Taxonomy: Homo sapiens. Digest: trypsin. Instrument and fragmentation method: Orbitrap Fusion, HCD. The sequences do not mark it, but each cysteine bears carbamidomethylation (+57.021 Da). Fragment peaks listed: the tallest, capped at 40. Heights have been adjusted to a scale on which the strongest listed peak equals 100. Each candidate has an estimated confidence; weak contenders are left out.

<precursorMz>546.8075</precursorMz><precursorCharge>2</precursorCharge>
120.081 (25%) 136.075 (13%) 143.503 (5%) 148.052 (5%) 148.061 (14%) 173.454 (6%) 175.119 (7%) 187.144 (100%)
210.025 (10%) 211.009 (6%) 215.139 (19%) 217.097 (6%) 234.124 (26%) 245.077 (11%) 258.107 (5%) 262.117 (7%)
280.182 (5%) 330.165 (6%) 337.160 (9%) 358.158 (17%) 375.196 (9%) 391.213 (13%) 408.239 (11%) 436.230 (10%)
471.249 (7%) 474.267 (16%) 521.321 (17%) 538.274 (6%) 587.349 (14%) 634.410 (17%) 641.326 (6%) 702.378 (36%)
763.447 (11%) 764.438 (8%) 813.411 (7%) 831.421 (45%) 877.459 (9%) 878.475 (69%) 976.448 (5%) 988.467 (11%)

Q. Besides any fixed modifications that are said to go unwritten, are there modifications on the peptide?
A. Reportable modification: yes; a SILAC label on K9.

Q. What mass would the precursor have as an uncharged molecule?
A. The neutral mass is 1091.600 Da, from (m/z − 1.00728) × 2.

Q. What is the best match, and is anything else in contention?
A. TLDEILQEK[+4.0251] (99%)

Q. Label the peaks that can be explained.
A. 187.144 -> a2 | 215.139 -> b2 | 245.077 -> int(DE) | 258.107 -> int(QE) | 280.182 -> y2 | 330.165 -> b3 | 358.158 -> int(LDE) | 391.213 -> y3-NH3 | 408.239 -> y3 | 521.321 -> y4 | 634.410 -> y5 | 763.447 -> y6 | 878.475 -> y7